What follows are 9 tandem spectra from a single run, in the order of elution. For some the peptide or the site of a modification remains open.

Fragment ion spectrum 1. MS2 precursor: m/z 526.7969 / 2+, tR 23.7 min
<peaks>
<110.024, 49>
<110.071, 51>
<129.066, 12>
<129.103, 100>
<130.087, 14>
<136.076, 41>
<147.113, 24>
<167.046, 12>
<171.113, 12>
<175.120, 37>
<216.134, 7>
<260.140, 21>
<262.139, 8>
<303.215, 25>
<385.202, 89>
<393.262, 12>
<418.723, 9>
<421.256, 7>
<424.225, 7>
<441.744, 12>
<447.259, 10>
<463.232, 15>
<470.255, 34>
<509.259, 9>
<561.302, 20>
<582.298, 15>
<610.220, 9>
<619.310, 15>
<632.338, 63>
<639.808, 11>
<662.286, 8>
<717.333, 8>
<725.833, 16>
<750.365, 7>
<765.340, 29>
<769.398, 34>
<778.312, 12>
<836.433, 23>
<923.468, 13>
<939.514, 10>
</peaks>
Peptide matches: {"IGLHAEEKR": "99%"}
Modifications: none | Molecular formula: C45H77N15O14 | Calculated monoisotopic mass: 1051.5774 Da | Explained intensity: 43% | Source protein: Cytosol aminopeptidase domain-containing protein (101742623, A0A8R1WH99) | Residues whose order the peaks leave open: none
Interpreted peaks: 110.071 [H immonium] | 171.113 [b2] | 175.120 [y1] | 303.215 [y2] | 385.202 [y6++] | 393.262 [a4] | 421.256 [b4] | 441.744 [y7++] | 470.255 [y8++] | 561.302 [y4] | 632.338 [y5] | 769.398 [y6]

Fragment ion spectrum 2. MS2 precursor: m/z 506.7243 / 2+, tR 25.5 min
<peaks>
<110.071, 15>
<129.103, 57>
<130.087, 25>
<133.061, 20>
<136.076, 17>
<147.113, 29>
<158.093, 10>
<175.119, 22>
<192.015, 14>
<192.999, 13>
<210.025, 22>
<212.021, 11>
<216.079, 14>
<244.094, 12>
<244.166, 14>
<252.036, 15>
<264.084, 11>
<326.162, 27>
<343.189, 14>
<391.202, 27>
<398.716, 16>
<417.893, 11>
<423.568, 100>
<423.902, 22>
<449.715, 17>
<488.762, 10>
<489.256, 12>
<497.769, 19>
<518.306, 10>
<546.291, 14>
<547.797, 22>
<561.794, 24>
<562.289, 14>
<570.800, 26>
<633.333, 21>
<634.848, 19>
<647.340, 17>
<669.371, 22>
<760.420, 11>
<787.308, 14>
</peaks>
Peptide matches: {"DQNYTPM(+15.99)K": "90%"}
Modifications: oxidation on M7 | Molecular formula: C42H65N11O16S | Calculated monoisotopic mass: 1011.4331 Da | Explained intensity: 21% | Source protein: Angiotensin-converting enzyme (BmAcer, Q9NDS8) | Residues whose order the peaks leave open: D1-Q2, N3-T5, P6-M7
Interpreted peaks: 129.103 [y1-H2O] | 130.087 [y1-NH3] | 136.076 [Y immonium] | 147.113 [y1] | 244.094 [b2] | 391.202 [y3]

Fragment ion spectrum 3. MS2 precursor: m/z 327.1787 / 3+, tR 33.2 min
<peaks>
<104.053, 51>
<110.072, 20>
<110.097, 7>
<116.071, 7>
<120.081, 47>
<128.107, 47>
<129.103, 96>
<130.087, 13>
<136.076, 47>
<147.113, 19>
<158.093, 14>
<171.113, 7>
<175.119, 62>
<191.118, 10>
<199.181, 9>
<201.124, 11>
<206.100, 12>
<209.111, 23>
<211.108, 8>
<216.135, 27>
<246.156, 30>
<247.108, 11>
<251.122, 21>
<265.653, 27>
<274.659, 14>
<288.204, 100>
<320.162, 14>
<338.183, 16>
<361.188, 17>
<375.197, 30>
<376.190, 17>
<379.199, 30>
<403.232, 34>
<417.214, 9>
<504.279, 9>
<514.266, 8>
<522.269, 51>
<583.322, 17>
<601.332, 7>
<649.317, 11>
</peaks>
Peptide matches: {"SKYPTDIR": "99%"}
Modifications: none | Molecular formula: C43H70N12O14 | Calculated monoisotopic mass: 978.5134 Da | Explained intensity: 36% | Source protein: Mitochondrial fission 1 protein (101738081, A0A8R2ALT6) | Residues whose order the peaks leave open: S1-K2
Interpreted peaks: 136.076 [Y immonium] | 158.093 [y1-NH3] | 175.119 [y1] | 216.135 [b2] | 288.204 [y2] | 361.188 [b3-H2O] | 379.199 [b3] | 403.232 [y3] | 504.279 [y4] | 583.322 [y5-H2O] | 601.332 [y5]

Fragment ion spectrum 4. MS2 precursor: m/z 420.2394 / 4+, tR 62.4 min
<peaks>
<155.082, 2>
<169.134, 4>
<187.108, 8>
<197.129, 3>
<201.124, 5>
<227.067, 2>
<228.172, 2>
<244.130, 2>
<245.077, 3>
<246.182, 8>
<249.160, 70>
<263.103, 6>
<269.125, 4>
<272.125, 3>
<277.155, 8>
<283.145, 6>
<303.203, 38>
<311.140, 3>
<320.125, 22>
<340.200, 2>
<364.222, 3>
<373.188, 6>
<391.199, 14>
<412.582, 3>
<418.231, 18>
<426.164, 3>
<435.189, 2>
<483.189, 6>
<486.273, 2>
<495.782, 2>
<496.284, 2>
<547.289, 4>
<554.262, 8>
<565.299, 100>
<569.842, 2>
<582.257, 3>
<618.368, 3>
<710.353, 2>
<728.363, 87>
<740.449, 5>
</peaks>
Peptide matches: {"VEDVPGNVKPHFLVK": "90%"}
Modifications: none | Molecular formula: C78H124N20O21 | Calculated monoisotopic mass: 1676.9250 Da | Explained intensity: 6% | Source protein: Uncharacterized protein (A0A8R2AM72) | Residues whose order the peaks leave open: V1-V4, G6-K9, P10-L13, V14-K15
Interpreted peaks: 201.124 [a2] | 228.172 [y2-H2O] | 246.182 [y2] | 412.582 [y11+++] | 569.842 [y10++] | 618.368 [y11++] | 740.449 [y6]

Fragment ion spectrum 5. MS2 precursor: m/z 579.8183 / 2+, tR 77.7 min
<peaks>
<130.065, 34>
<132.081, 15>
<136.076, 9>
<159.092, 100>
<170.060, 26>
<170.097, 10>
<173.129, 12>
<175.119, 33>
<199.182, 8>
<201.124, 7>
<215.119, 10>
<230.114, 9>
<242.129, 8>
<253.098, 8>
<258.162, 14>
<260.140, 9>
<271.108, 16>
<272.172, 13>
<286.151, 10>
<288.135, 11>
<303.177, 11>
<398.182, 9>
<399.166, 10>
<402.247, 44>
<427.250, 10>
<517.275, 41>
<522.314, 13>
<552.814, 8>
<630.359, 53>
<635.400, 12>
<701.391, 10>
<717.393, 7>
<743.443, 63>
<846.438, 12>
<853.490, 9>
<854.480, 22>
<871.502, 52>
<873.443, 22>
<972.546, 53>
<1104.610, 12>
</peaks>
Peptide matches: {"WTQLLDVQR": "99%"}
Modifications: none | Molecular formula: C52H83N15O15 | Calculated monoisotopic mass: 1157.6193 Da | Explained intensity: 66% | Residues whose order the peaks leave open: none
Interpreted peaks: 159.092 [W immonium] | 175.119 [y1] | 230.114 [int TQ] | 260.140 [a2] | 286.151 [y2-NH3] | 288.135 [b2] | 303.177 [y2] | 398.182 [b3-H2O] | 399.166 [b3-NH3] | 402.247 [y3] | 427.250 [y7-H2O++] | 517.275 [y4] | 630.359 [y5] | 743.443 [y6] | 853.490 [y7-H2O] | 854.480 [y7-NH3] | 871.502 [y7] | 972.546 [y8]

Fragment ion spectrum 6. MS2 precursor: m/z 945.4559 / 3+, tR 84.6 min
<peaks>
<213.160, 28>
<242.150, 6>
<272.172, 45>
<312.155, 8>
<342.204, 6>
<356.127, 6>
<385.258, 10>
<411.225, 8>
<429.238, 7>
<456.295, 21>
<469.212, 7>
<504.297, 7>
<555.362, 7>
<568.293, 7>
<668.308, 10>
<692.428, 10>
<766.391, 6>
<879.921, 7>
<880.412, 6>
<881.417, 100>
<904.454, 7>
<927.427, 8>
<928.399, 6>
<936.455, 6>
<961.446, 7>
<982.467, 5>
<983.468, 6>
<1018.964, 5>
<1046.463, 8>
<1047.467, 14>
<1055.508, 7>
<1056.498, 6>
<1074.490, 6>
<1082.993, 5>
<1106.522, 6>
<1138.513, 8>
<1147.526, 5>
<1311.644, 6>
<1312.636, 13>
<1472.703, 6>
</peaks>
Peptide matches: {"LVESLQQDYSQADQDQFM(+15.99)HVAIPR": "99%"}
Modifications: oxidation on M18 | Molecular formula: C122H188N34O42S | Calculated monoisotopic mass: 2833.3341 Da | Explained intensity: 43% | Source protein: Selenophosphate synthetase (sps1, Q3HR35) | Residues whose order the peaks leave open: L1-V2, L5-Q6, S10-A12, D13-M18, P23-R24
Interpreted peaks: 213.160 [b2] | 242.150 [int LQ] | 272.172 [y2] | 342.204 [b3] | 385.258 [y3] | 411.225 [b4-H2O] | 429.238 [b4] | 456.295 [y4] | 555.362 [y5] | 692.428 [y6] | 879.921 [y15++] | 961.446 [y16++] | 1018.964 [y17++] | 1074.490 [y18-NH3++] | 1082.993 [y18++] | 1138.513 [y19-NH3++] | 1472.703 [y12]

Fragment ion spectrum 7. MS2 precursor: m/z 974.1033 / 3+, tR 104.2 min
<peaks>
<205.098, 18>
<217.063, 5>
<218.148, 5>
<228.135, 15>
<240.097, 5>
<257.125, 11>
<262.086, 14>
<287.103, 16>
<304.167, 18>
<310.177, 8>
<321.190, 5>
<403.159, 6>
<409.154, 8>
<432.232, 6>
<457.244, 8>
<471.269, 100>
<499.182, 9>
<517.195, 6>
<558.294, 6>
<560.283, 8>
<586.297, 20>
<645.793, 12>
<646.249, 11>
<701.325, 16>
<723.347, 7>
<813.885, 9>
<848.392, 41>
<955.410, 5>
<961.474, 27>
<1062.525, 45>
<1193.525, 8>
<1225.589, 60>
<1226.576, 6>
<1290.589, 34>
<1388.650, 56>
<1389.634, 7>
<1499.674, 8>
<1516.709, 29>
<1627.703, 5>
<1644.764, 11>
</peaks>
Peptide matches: {"M(+15.99)NFSSFMEGLVNKEPPLDDNEYEAK": "60%"}
Interpreted peaks: 218.148 [y2] | 262.086 [b2] | 409.154 [b3] | 645.793 [y11++] | 701.325 [y12-H2O++] | 1193.525 [y10] | 1290.589 [y11] | 1644.764 [y14-NH3]
Probable second peptide in the scan: GFVQQYYTLFDDPAQR, 2+, precursor 974.47. Ions: 205.098 [b2] | 304.167 [b3] | 471.269 [y4] | 560.283 [b5] | 586.297 [y5] | 723.347 [b6] | 848.392 [y7] | 961.474 [y8] | 1062.525 [y9] | 1225.589 [y10] | 1388.650 [y11] | 1516.709 [y12]

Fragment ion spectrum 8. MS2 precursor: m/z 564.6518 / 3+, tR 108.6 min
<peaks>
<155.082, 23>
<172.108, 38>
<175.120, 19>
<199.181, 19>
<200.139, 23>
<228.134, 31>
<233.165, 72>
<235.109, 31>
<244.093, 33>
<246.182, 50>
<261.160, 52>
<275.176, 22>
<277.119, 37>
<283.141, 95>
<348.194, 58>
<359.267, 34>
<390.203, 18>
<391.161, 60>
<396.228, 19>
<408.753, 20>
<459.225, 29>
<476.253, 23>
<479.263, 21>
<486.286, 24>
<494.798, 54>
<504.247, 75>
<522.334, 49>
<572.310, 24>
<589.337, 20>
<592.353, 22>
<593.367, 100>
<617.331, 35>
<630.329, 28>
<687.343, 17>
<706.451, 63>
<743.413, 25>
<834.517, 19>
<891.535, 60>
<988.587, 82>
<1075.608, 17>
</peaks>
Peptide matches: {"IFENLSPGQIAYLVK": "99%"}
Modifications: none | Molecular formula: C80H126N18O22 | Calculated monoisotopic mass: 1690.9294 Da | Explained intensity: 84% | Residues whose order the peaks leave open: I1-F2, V14-K15
Interpreted peaks: 155.082 [int PG] | 200.139 [int NL-CO] | 228.134 [int NL] | 233.165 [a2] | 235.109 [int AY] | 244.093 [int EN] | 246.182 [y2] | 261.160 [b2] | 277.119 [int FE] | 283.141 [int PGQ] | 348.194 [int IAY] | 359.267 [y3] | 390.203 [b3] | 391.161 [int FEN] | 396.228 [int PGQI] | 476.253 [a4] | 486.286 [y9-NH3++] | 494.798 [y9++] | 504.247 [b4] | 522.334 [y4] | 589.337 [a5] | 593.367 [y5] | 617.331 [b5] | 630.329 [int PGQIAY] | 687.343 [b6-NH3] | 706.451 [y6] | 834.517 [y7] | 891.535 [y8] | 988.587 [y9] | 1075.608 [y10]

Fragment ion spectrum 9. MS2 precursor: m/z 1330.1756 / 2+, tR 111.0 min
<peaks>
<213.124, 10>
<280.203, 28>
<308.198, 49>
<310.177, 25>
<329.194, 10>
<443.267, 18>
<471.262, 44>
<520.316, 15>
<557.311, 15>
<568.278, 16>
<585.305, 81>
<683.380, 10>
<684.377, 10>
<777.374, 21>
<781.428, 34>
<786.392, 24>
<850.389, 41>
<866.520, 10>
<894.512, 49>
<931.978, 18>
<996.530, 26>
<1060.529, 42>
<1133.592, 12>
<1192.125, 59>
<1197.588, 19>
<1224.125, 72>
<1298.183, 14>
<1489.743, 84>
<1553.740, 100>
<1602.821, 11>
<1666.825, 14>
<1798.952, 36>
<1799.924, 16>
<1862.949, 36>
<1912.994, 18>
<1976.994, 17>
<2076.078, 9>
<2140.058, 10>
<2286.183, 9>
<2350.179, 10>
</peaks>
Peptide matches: {"(+42.01)-AVPPIYNPVIPC(+57.02)VHPIPGGM(+15.99)YPGR": "90%"}
Modifications: acetylation on the N-terminus, carbamidomethylation on C12 and oxidation on M20 | Molecular formula: C123H187N31O31S2 | Calculated monoisotopic mass: 2658.3451 Da | Explained intensity: 83% | Source protein: Galectin (A0A8R2M687) | Residues whose order the peaks leave open: A1-V2, P4-I5, P8-V9, P11-V13, P15-I16, P17-Y21, P22-R24
Interpreted peaks: 213.124 [b2] | 308.198 [int PPI] | 310.177 [b3] | 329.194 [y3] | 471.262 [int PPIY] | 520.316 [b5] | 585.305 [int PPIYN] | 683.380 [b6] | 684.377 [int PIYNPV] | 777.374 [y14++] | 786.392 [y8-CH4SO] | 850.389 [y8] | 931.978 [y17++] | 996.530 [y10-CH4SO] | 1060.529 [y10] | 1133.592 [y11-CH4SO] | 1192.125 [y22-CH4SO++] | 1197.588 [y11] | 1224.125 [y22++] | 1298.183 [p-CH4SO++] | 1489.743 [y14-CH4SO] | 1553.740 [y14] | 1602.821 [y15-CH4SO] | 1666.825 [y15] | 1798.952 [y17-CH4SO] | 1862.949 [y17] | 1912.994 [y18-CH4SO] | 1976.994 [y18] | 2140.058 [y19] | 2286.183 [y21-CH4SO] | 2350.179 [y21]

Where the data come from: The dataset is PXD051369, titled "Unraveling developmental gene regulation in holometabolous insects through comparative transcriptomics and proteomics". Origin (species): Bombyx mori. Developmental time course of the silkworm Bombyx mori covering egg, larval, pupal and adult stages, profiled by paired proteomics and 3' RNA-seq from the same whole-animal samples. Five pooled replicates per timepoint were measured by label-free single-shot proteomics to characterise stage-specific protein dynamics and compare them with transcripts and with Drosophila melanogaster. Sample details: material: whole animal; time: pupa, day 3 post-pupation; stage: pupa. Cleavage enzyme: trypsin. For these measurements the instrument was Orbitrap Exploris 480 and fragmentation was done by HCD.